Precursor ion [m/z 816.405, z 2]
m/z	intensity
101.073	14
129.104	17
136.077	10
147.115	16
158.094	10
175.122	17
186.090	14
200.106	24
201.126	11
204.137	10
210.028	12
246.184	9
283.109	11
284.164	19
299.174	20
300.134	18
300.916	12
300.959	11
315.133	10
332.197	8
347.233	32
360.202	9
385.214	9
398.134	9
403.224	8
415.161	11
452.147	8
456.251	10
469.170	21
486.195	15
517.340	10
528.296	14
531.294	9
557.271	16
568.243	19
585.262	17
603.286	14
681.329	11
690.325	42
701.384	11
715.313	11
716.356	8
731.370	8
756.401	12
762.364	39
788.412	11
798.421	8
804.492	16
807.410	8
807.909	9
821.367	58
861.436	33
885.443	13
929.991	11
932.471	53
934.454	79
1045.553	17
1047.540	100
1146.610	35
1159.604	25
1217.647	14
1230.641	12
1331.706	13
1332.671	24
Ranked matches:
1. NGQDAVILMSNENAR (prob. 0.99)
Modified residues: none
Calculated mass: 1630.7733 Da
Intensity explained: 50%
Cleavages seen: 10 of 14
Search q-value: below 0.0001
Source protein: Beta-lactamase class C and other penicillin binding proteins (C122C_0960, A0A9Q3XUF8)
Taxon: Leuconostoc gasicomitatum
Order taken from the database: N1-Q3, N11-E12, N13-A14
Labelled peaks:
mz,ion
101.07,imm(Q)
158.09,y1-17
175.12,y1
186.09,int(GQ)
283.11,b3-17
300.13,b3
315.13,int(QDA)
360.20,y3
398.13,b4-17
415.16,b4
469.17,b5-17
486.20,b5
557.27,a6
568.24,b6-17
585.26,b6
603.29,y5
681.33,b7-17
690.33,y6
821.37,y7
934.45,y8
1047.54,y9
1146.61,y10
1217.65,y11
1332.67,y12

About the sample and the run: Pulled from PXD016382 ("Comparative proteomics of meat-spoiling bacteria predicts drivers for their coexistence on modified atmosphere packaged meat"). Recorded for this sample: material: bacterial cells; medium: meat simulation medium; time: exponential growth phase. Enzymatic digestion was performed using trypsin. Run on Q Exactive HF-X, fragmented with HCD.